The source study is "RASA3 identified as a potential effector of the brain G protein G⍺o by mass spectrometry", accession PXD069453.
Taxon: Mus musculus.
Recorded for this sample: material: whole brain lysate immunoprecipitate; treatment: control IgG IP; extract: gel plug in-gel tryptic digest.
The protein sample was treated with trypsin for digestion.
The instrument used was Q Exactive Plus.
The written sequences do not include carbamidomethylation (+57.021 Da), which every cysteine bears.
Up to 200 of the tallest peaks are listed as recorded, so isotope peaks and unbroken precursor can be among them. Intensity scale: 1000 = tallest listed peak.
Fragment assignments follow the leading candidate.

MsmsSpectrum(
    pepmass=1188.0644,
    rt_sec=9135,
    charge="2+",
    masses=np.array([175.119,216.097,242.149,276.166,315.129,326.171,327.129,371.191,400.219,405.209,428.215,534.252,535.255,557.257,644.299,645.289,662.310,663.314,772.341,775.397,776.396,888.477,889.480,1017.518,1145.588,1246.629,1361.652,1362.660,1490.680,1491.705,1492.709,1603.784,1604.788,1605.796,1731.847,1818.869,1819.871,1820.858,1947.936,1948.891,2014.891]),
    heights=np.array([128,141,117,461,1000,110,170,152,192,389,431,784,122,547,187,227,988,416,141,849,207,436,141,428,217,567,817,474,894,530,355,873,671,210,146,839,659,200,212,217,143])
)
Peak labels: y1 (175.12) | y2 (276.17) | y3 (405.21) | y4 (534.25) | y5 (662.31) | y6 (775.40) | y7 (888.48) | y8 (1017.52) | y9 (1145.59) | y10 (1246.63) | y11 (1361.65) | y12 (1490.68) | y13 (1603.78) | y14 (1731.85) | y15 (1818.87) | y16 (1947.94) | b4 (315.13) | b5 (428.22) | b6 (557.26) | b8 (772.34) | y5-NH3 (645.29) | a5 (400.22) | int. SQ (216.10) | int. QL (242.15) | int. QLQ(deam) (371.19) | y4 M+1 (535.26) | y5 M+1 (663.31) | y6 M+1 (776.40) | y7 M+1 (889.48) | y11 M+1 (1362.66) | y13 M+1 (1604.79) | y13 M+2 (1605.80) | y15 M+1 (1819.87)
Suggested sequence: DAAGLESQLQ(deam)DTQELLQEETR
Estimated confidence: 0.99
Mods: deamidation on Q10
Chemical formula: C97H159N27O42
Calculated monoisotopic mass: 2374.1136 Da
Bond coverage: 17 of 20
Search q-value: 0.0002
Species: Mus musculus
Observed mass: 2374.114 Da
Residues the ladder does not order: D1-G4